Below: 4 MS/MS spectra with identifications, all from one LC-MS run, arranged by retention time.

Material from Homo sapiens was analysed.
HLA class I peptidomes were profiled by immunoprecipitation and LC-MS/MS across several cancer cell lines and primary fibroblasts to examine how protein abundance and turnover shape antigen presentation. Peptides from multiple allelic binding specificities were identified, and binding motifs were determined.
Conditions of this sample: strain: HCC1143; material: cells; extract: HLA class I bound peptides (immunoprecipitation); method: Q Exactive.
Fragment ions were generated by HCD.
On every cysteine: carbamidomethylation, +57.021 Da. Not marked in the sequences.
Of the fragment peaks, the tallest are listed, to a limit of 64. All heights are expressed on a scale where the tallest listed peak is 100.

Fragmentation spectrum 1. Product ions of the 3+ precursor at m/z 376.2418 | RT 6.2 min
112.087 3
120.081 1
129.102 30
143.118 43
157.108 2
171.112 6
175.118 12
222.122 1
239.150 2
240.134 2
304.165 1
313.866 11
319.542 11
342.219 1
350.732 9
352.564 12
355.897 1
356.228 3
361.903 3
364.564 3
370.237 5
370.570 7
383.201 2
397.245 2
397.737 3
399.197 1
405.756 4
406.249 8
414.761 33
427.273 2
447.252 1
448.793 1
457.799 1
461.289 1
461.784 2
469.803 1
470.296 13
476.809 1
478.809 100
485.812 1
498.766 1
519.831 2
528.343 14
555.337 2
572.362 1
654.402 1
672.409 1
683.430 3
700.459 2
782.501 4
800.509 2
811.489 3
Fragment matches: y1 +R = 175.118, y4 +QIR = 572.362, y5 +K = 700.459, y5++ = 350.732, y6++ +Q = 414.761, y7++ +K = 478.809, y7+++ = 319.542, y8++ +V = 528.343, y8+++ = 352.564, b2 +AV = 171.112, b4 +KQ = 427.273, b6 +KQ = 683.430, b6++ = 342.219, b8++ +IR = 476.809, y1-H2O = 157.108, y4-NH3 = 555.337, y6-NH3 = 811.489, y6-NH3++ = 406.249, y7-NH3++ = 470.296, y8-NH3++ = 519.831, a2 = 143.118, prec-H2O+++ = 370.237, prec-NH3+++ = 370.570, int VKQ = 356.228, imm(R-NH3) = 112.087
Possible identities:
1. AVKQKQIRR: almost certain, 99%

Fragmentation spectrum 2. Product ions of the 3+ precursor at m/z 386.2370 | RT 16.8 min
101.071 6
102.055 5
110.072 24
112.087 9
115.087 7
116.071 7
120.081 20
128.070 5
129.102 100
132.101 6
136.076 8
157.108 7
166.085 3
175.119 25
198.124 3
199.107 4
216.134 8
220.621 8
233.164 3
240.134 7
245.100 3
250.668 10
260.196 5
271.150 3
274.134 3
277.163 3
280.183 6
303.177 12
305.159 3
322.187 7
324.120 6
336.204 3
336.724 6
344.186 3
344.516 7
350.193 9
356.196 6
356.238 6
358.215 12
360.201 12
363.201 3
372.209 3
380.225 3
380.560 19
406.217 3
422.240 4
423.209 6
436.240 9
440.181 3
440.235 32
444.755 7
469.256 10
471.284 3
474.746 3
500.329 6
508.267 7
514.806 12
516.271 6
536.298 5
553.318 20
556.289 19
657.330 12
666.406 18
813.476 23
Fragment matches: y1 +R = 175.119, y2 +Q = 303.177, y3 +H = 440.235, y3++ = 220.621, y4 +I = 553.318, y4++ = 277.163, y5 +I = 666.406, y6 +F = 813.476, y7++ +K = 471.284, y8++ +S = 514.806, b2 +KS = 216.134, y1-H2O = 157.108, y3-NH3 = 423.209, y4-NH3 = 536.298, b2-H2O = 198.124, b2-NH3 = 199.107, prec-NH3+++ = 380.560, int SKF = 363.201, imm(Q) = 101.071, imm(H) = 110.072, imm(R-NH3) = 112.087, imm(F) = 120.081
Possible identities:
1. KSKFIIHQR: almost certain, 99%

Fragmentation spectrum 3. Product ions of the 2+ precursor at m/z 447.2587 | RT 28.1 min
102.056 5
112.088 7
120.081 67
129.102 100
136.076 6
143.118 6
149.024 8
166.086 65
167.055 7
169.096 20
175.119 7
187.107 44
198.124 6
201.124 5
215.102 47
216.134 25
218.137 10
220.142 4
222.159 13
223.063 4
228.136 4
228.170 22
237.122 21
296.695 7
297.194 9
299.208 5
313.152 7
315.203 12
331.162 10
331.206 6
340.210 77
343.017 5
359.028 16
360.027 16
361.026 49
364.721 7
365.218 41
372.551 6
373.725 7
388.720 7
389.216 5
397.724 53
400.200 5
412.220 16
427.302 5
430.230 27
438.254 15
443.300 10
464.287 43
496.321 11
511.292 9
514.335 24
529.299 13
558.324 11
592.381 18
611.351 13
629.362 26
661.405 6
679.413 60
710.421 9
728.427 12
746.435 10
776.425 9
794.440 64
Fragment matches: y1 +F = 166.086, y2 +A = 237.122, y3 +K = 365.218, y4 +V = 464.287, y5 +K = 592.381, y5++ = 296.695, y6 +S = 679.413, y6++ = 340.210, y7 +D = 794.440, y7++ = 397.724, b2 +VD = 215.102, b4 +SK = 430.230, b5 +V = 529.299, b7 +KA = 728.427, b7++ = 364.721, y6-H2O = 661.405, y6-H2O++ = 331.206, y7-H2O = 776.425, y7-H2O++ = 388.720, b4-H2O = 412.220, b5-H2O = 511.292, b7-H2O = 710.421, a2 = 187.107, prec-H2O++ = 438.254, int SK-H2O = 198.124, int SK = 216.134, int KV = 228.170, int SKV-H2O = 297.194, int VKA = 299.208, int DSK-H2O = 313.152, int SKV = 315.203, int DSK = 331.162, int KVKA = 427.302, int SKVK = 443.300, imm(F) = 120.081
Possible identities:
1. VDSKVKAF: almost certain, 99%

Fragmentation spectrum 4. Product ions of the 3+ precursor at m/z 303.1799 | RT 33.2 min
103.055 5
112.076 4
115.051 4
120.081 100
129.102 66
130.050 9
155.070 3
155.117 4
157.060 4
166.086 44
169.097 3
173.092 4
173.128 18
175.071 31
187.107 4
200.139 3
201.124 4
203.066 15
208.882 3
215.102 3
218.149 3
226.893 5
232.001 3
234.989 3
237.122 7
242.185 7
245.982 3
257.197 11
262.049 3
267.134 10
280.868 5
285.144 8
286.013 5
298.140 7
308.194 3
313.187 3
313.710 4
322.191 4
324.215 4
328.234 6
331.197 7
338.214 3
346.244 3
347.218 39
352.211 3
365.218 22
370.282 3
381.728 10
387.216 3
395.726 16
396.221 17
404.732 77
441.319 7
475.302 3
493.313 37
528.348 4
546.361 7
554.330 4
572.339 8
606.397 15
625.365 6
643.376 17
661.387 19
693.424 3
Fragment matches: y1 +F = 166.086, y2 +A = 237.122, y3 +K = 365.218, y4 +K = 493.313, y5 +L = 606.397, y6 +S = 693.424, y6++ = 347.218, y7++ +D = 404.732, b2 +VD = 215.102, y4-H2O = 475.302, y6-H2O++ = 338.214, y7-H2O++ = 395.726, y7-NH3++ = 396.221, a2 = 187.107, int SL-CO = 173.128, int DS-CO = 175.071, int KA = 200.139, int SL = 201.124, int DS = 203.066, int LK = 242.185, int KK = 257.197, int KKA = 328.234, int LKK = 370.282, int LKKA = 441.319, imm(F) = 120.081
Possible identities:
1. VDSLKKAF: almost certain, 99%